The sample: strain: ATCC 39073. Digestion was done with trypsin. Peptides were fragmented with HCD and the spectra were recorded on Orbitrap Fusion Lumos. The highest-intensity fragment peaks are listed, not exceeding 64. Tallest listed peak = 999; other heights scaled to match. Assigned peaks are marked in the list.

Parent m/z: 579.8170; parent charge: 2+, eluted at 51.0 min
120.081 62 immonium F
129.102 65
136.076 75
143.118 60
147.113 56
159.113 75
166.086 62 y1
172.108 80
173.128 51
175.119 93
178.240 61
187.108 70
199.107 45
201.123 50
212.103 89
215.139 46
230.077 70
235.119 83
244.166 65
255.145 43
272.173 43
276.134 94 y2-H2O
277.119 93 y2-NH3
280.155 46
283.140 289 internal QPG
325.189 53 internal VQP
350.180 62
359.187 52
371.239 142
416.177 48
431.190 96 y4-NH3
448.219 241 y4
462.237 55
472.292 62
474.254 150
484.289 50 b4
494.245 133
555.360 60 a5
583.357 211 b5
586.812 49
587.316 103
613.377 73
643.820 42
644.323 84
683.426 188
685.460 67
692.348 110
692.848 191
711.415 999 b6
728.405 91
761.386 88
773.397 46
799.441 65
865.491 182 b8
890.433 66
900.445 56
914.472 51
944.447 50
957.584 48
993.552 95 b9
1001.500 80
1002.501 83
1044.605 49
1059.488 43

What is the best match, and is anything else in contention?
{"LRDVVQPGQF": 0.99}